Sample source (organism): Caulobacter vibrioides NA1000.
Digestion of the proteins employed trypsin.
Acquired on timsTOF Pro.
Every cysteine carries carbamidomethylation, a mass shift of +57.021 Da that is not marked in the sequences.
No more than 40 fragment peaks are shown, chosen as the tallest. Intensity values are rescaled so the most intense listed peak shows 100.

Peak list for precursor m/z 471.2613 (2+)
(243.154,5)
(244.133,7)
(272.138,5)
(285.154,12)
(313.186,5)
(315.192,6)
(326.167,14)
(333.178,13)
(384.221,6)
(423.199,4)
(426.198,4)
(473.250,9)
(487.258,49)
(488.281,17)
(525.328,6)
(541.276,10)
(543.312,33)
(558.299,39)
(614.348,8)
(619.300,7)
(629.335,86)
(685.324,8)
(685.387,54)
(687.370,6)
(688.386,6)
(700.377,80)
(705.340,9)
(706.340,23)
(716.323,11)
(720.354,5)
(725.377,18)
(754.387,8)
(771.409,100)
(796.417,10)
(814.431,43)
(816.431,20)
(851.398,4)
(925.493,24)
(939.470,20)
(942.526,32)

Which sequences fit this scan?
  AVAAAAPQSR (almost certain, 99%)

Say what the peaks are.
internal AAAA at 285.154 | b4 at 313.186 | b5 at 384.221 | y4 at 487.258 | y5-NH3 at 541.276 | y5 at 558.299 | y6 at 629.335 | y7 at 700.377 | y8-NH3 at 754.387 | y8 at 771.409

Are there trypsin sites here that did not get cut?
There are none.